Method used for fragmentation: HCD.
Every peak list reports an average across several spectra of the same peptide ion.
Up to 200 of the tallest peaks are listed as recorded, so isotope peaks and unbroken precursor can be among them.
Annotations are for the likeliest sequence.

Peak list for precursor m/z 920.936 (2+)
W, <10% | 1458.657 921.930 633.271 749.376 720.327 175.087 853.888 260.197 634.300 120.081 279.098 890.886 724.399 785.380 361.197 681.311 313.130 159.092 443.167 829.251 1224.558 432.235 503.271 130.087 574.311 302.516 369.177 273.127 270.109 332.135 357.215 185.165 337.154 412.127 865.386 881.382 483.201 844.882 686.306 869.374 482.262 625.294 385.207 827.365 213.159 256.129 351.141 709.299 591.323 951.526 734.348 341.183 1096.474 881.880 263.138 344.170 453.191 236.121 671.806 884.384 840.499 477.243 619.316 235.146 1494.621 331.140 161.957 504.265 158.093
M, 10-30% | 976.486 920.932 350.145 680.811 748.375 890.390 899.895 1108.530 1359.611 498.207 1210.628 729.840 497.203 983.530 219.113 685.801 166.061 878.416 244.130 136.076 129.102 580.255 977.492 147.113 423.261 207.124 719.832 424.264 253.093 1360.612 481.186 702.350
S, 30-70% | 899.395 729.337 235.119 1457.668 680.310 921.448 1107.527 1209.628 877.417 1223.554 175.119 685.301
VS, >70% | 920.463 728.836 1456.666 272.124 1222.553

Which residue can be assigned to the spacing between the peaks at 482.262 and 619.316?
Between the peaks lies a gap of 137.054, matching histidine (H), for which the residue mass is 137.059.

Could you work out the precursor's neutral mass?
Mass (neutral) 1839.857 Da, computed as (m/z − 1.00728) × 2.

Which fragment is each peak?
175.119 → y1 +R
361.197 → y2 +W
432.235 → y3 +A
503.271 → y4 +A
574.311 → y5 +A
748.375 → y7 +SS
877.417 → y8 +E
976.486 → y9 +V
1107.527 → y10 +M
1222.553 → y11 +D
1359.611 → y12 +H
680.310 → y12++
1456.666 → y13 +P
728.836 → y13++
785.380 → y14++ +L
272.124 → b3 +GDV
385.207 → b4 +L
482.262 → b5 +P
619.316 → b6 +H
734.348 → b7 +D
865.386 → b8 +M
158.093 → y1-NH3
344.170 → y2-NH3
719.832 → y13-H2O++
244.130 → a3
357.215 → a4
591.323 → a6
920.932 → prec++
185.165 → int VL-CO
207.124 → int PH-CO
213.159 → int VL
235.119 → int PH
253.093 → int HD
350.145 → int PHD
481.186 → int PHDM
483.201 → int HDMV
580.255 → int PHDMV
709.299 → int PHDMVE
159.092 → Imm-W
236.121 → int PH iso1
273.127 → b3 iso1
680.811 → y12++ iso1
681.311 → y12++ iso2
720.327 → y13-H2O++ iso1
729.337 → y13++ iso1
729.840 → y13++ iso2
749.376 → y7 iso1
878.416 → y8 iso1
921.448 → prec++ iso1
977.492 → y9 iso1
1108.530 → y10 iso1
1223.554 → y11 iso1
1224.558 → y11 iso2
1360.612 → y12 iso1
1457.668 → y13 iso1
1458.657 → y13 iso2

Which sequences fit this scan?
GDVLPHDMVESSAAAWR
Match confidence: near certain, 99%
Other candidates: none in contention

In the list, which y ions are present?
y1, y2, y3, y4, y5, y7, y8, y9, y10, y11, y12, y13 and y14.

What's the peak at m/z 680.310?
m/z 680.310 = y12++; the last 12 residues (HDMVESSAAAWR), charge 2+.